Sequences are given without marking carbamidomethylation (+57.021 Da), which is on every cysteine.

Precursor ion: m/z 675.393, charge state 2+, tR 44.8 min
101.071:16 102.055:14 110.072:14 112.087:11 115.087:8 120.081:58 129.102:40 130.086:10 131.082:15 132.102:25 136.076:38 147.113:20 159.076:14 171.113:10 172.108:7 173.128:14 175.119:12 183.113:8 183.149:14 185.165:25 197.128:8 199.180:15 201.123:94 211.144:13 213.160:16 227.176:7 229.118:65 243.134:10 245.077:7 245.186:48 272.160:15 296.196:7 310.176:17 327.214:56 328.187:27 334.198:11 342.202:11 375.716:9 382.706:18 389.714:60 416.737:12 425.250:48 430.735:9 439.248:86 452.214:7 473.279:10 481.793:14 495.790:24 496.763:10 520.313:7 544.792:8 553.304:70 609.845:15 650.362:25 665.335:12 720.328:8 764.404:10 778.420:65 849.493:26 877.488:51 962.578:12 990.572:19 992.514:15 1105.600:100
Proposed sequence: IGRPPEQVLDIL (99%)
Mods: none
Molecular formula: C61H104N16O18
Backbone bonds with an ion: 8 of 11
Taxon: Aliivibrio salmonicida
Annotated peaks: Q immonium = 101.071, E immonium = 102.055, R-NH3 immonium = 112.087, y(1) = 132.102, b(2) = 171.113, int VL-CO = 185.165, int LD-CO = 201.123, int VL = 213.160, y(2)-H2O = 227.176, int LD = 229.118, y(2) = 245.186, b(3) = 327.214, int VLD = 328.187, y(3)-H2O = 342.202, b(7)^2 = 389.714, b(8)-NH3^2 = 430.735, b(8)^2 = 439.248, int PPEQ = 452.214, b(9)^2 = 495.790, b(10)-NH3^2 = 544.792, b(10)^2 = 553.304, b(11)^2 = 609.845, b(6) = 650.362, b(7) = 778.420, a(8) = 849.493, b(8) = 877.488, a(9) = 962.578, b(9) = 990.572, b(10) = 1105.600

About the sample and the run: The biological material was derived from Aliivibrio salmonicida LFI1238. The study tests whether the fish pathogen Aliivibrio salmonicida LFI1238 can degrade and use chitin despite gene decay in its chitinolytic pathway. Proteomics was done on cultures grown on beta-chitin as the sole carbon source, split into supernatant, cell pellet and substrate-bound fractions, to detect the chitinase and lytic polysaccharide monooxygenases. The protein sample was treated with trypsin for digestion. Peptides were fragmented with HCD and the spectra were recorded on Q Exactive.